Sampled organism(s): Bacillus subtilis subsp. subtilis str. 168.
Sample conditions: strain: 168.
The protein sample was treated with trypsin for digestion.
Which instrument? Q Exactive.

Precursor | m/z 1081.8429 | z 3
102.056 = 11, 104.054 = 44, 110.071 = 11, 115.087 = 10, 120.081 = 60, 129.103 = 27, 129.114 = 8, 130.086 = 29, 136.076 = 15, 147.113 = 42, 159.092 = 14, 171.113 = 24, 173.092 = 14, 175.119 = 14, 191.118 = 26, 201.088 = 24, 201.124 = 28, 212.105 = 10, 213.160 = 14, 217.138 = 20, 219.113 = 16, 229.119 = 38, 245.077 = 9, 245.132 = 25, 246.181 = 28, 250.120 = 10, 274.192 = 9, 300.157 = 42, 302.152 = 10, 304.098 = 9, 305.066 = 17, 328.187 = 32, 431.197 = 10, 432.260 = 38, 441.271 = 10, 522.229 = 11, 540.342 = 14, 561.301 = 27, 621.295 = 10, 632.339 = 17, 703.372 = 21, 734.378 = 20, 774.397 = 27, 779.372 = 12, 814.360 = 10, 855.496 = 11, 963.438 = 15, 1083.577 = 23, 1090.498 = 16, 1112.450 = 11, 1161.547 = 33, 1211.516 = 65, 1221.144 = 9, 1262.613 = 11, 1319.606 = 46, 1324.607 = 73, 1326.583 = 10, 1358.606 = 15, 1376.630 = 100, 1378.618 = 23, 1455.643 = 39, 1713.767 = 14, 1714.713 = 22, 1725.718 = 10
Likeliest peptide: AFNE[+14.0157]DPDTHAVIMIGEIGGTAEEEAAEWVK [toss-up, 45%]; AFNED[+14.0157]PDTHAVIMIGEIGGTAEEEAAEWVK [long shot, 20%]; AFNEDPD[+14.0157]THAVIMIGEIGGTAEEEAAEWVK [long shot, 20%]; anything else [long shot, 15%]
The peaks do not settle the modification site.
From protein: Succinate--CoA ligase [ADP-forming] subunit alpha (sucD, P80865)
Residues: 194-223
Species: Bacillus subtilis
Measured neutral mass: 3242.507 Da
Marked peaks, assuming the first: 102.056 (imm E), 104.054 (imm M), 110.071 (imm H), 120.081 (imm F), 129.103 (y1-H2O), 130.086 (y1-NH3), 147.113 (y1), 159.092 (imm W), 171.113 (int(AV)), 173.092 (int(TA)), 191.118 (a2), 201.088 (int(AE)), 213.160 (int(VI)), 217.138 (int(IM-CO)), 219.113 (b2), 245.132 (int(IM)), 246.181 (y2), 300.157 (int(IGE)), 302.152 (int(MIG)), 431.197 (int(MIGE)), 432.260 (y3), 522.229 (int(PDTHA)), 561.301 (y4), 621.295 (int(PDTHAV)), 632.339 (y5), 703.372 (y6), 1090.498 (y9), 1112.450 (b10), 1161.547 (y10), 1211.516 (b11), 1262.613 (y11), 1319.606 (y12), 1324.607 (b12), 1358.606 (y13-H2O), 1376.630 (y13), 1455.643 (b13)